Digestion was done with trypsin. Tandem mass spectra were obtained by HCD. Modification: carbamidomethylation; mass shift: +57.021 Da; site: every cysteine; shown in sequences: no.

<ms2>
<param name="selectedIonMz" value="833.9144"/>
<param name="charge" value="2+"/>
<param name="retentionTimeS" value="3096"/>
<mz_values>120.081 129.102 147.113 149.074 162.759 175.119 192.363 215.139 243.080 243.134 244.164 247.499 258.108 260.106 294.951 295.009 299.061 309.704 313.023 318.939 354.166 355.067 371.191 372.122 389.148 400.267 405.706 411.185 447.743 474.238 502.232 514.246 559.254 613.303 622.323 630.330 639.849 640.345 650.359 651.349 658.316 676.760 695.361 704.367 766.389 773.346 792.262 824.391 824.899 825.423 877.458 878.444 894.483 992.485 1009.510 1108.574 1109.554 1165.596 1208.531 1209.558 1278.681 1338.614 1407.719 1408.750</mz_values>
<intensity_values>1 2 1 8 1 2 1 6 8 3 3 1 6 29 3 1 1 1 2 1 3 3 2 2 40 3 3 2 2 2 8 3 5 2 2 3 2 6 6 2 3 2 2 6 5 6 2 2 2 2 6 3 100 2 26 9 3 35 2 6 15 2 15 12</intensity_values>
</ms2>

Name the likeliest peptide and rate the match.
MQELGVDPFSYRPK
Chance of being right: 99%

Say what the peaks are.
120.081  imm F
129.102  y1-H2O
147.113  y1
215.139  internal EL-CO
243.080  b2-NH3
243.134  internal EL
244.164  y2
258.108  internal QE
260.106  b2
371.191  internal QEL
372.122  b3-NH3
389.148  b3
400.267  y3
447.743  y7 2+
474.238  a4
502.232  b4
559.254  b5
630.330  a6
639.849  y11 2+
650.359  y5
658.316  b6
695.361  y12-H2O 2+
704.367  y12 2+
773.346  b7
824.899  p-H2O 2+
877.458  y7-NH3
894.483  y7
992.485  y8-NH3
1009.510  y8
1108.574  y9
1165.596  y10
1278.681  y11
1407.719  y12

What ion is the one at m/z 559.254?
The ion b5 gives the peak at m/z 559.254; it corresponds to the first 5 residues (MQELG), charge 1+.

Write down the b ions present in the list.
b2, b3, b4, b5, b6 and b7.